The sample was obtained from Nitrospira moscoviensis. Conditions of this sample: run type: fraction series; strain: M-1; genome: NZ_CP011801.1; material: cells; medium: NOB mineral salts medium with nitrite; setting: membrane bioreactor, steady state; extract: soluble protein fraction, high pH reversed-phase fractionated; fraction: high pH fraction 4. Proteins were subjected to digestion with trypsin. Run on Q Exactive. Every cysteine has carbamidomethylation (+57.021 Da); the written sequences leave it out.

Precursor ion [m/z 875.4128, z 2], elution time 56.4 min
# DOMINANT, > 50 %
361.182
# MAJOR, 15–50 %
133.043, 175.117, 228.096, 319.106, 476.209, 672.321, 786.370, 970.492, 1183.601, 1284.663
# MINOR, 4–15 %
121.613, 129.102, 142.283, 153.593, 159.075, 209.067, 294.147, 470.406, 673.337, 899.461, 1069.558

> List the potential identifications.
TGCFTGGVAINPVN(+0.98)GER
P(correct): 99%

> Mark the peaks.
C(cam) immonium = 133.043; b2 = 159.075; y1 = 175.117; b3 = 319.106; y3 = 361.182; y4 = 476.209; y6 = 672.321; y7 = 786.370; y8 = 899.461; y9 = 970.492; y10 = 1069.558; y12 = 1183.601; y13 = 1284.663

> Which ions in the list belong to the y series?
y1, y3, y4, y6, y7, y8, y9, y10, y12 and y13.